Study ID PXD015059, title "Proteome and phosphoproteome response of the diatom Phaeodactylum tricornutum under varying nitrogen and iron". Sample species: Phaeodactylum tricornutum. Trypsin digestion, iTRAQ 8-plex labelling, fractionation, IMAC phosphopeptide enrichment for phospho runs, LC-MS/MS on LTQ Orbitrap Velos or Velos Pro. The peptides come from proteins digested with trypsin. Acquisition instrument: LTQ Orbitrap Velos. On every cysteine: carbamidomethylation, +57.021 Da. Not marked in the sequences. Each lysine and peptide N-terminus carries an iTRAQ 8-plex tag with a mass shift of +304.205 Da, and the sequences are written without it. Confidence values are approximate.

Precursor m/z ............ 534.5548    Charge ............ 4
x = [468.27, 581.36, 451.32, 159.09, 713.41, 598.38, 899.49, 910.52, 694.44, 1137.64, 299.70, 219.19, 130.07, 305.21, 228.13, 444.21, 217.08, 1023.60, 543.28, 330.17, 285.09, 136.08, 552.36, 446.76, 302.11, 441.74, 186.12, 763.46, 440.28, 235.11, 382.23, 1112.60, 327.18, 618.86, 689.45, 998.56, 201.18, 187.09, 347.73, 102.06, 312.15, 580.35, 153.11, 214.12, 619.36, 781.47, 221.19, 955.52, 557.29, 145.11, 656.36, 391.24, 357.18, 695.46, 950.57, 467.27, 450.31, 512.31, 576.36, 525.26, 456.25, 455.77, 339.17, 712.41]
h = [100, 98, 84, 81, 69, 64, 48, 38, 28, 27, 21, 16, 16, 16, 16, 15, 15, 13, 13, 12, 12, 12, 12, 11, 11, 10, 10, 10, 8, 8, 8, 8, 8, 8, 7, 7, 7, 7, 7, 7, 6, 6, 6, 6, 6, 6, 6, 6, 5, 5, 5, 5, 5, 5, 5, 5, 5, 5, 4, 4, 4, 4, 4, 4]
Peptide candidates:
1. YILSELNVWDFK	very high, 99%
Chemical formula: C88[13C]14H155N21[15N]2O26
Calculated mass: 2134.1924 Da
Mass error: -1.1 ppm
Explained intensity: 79%
Observed mass: 2134.190 Da
Residues whose order the peaks leave open: none
Annotated peaks:
m/z 451.32: y1+
m/z 598.38: y2+
m/z 299.70: y2++
m/z 713.41: y3+
m/z 899.49: y4+
m/z 998.56: y5+
m/z 1112.60: y6+
m/z 468.27: b1+
m/z 581.36: b2+
m/z 694.44: b3+
m/z 781.47: b4+
m/z 910.52: b5+
m/z 1023.60: b6+
m/z 1137.64: b7+
m/z 441.74: y4-NH3++
m/z 763.46: b4-H2O+
m/z 440.28: a1+
m/z 712.41: precursor+++
m/z 186.12: internal NV-CO
m/z 214.12: internal NV
m/z 217.08: internal SE
m/z 228.13: internal LN
m/z 302.11: internal WD
m/z 312.15: internal LSE-H2O
m/z 330.17: internal LSE
m/z 339.17: internal ELN-H2O
m/z 357.18: internal ELN
m/z 444.21: internal SELN
m/z 102.06: Imm-E
m/z 136.08: Imm-Y
m/z 159.09: Imm-W
m/z 305.21: tag ion